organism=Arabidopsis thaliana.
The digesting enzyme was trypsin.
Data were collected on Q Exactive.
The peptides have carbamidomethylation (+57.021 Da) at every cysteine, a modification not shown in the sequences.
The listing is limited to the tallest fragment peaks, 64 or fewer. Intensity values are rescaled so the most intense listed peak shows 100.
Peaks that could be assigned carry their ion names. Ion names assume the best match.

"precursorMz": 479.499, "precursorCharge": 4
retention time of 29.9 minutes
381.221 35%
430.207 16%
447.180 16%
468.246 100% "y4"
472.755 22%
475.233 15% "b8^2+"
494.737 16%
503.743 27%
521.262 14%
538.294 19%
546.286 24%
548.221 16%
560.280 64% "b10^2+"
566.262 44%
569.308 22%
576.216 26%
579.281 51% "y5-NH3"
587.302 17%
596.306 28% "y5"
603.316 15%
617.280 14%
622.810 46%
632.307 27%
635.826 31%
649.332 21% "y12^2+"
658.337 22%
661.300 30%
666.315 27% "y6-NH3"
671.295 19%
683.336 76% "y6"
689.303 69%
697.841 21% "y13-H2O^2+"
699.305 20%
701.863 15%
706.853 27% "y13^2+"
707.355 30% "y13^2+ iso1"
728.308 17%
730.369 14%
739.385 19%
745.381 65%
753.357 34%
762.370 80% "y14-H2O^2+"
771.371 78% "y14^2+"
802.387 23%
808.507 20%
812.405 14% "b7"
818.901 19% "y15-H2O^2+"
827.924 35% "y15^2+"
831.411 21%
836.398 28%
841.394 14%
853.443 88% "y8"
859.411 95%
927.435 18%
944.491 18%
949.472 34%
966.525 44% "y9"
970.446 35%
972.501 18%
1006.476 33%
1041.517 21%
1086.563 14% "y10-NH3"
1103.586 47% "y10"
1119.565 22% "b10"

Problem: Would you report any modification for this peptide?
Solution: No, nothing to report.

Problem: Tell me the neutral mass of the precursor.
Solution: The m/z less the proton mass (1.00728), all multiplied by 4, is 1913.967 Da.

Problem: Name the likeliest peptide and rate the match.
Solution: {"IFLEDGHHIGISQSYAK": 0.99}

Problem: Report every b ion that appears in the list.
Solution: b7, b8 and b10.